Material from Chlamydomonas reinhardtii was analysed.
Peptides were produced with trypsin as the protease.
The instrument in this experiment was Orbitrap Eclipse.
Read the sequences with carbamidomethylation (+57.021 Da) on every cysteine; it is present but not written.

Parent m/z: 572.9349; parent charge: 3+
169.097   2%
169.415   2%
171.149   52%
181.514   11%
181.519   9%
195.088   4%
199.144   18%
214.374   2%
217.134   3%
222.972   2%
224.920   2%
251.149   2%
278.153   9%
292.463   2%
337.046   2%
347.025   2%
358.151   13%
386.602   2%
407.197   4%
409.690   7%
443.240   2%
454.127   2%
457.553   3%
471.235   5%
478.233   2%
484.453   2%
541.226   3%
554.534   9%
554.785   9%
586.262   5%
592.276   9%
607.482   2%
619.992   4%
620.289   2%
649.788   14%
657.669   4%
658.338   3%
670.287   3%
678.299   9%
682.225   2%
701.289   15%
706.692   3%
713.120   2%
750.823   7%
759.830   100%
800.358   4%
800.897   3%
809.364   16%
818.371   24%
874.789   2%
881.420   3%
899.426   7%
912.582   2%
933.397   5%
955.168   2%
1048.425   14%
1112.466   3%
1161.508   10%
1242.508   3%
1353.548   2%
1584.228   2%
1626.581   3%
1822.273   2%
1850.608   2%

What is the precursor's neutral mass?
The value is 1715.783 Da, the product of (m/z − 1.00728) and 3.

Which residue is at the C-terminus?
K, that is, lysine.

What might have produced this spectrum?
- VVYGHLDDPENAEMK | confident, 99%

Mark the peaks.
{"278.15": "y2", "407.20": "y3", "478.23": "y4", "592.28": "y5", "818.37": "y7", "409.69": "y7(2+)", "933.40": "y8", "1048.43": "y9", "1161.51": "y10", "649.79": "y11(2+)", "678.30": "y12(2+)", "759.83": "y13(2+)", "809.36": "y14(2+)", "199.14": "b2", "899.43": "b8", "620.29": "b11(2+)", "800.36": "y7-18", "750.82": "y13-18(2+)", "881.42": "b8-18", "171.15": "a2", "195.09": "GH internal", "251.15": "HL internal", "358.15": "YGH internal", "471.24": "YGHL internal", "541.23": "PENAE internal"}

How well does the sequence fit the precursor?
A theoretical m/z of 572.9348 puts the error at +0.2 ppm.

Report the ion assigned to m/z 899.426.
m/z 899.426 is labelled b8, which refers to the first 8 residues (VVYGHLDD), charge 1+.

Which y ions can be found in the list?
y2, y3, y4, y5, y7, y8, y9, y10, y11, y12, y13 and y14.